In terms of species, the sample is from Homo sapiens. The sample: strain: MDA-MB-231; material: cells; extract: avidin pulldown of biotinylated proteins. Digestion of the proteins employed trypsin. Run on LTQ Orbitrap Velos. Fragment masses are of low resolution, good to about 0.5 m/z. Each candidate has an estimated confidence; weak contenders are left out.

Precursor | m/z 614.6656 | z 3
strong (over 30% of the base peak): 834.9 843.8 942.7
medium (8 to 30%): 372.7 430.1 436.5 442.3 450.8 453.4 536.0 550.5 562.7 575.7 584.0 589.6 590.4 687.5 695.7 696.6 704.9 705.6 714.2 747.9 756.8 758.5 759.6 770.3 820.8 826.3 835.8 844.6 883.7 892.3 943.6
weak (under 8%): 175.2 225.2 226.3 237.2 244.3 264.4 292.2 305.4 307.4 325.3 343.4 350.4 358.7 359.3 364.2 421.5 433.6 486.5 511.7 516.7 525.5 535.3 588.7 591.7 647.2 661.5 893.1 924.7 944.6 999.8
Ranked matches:
* RPAQPH(cam)RPSPASSLQR [leaning]
Measured neutral mass: 1840.975 Da
Explained peaks: {"y1": 175.2, "y7": 758.5, "y9": 942.7, "y12²⁺": 695.7, "y15²⁺": 843.8, "y15³⁺": 562.7, "b3": 325.3, "b4": 453.4, "b6²⁺": 372.7, "b7²⁺": 450.8, "b13²⁺": 714.2, "b14²⁺": 770.3, "b15²⁺": 834.9, "b2-NH3": 237.2, "b13-H2O²⁺": 704.9, "y9+i": 943.6}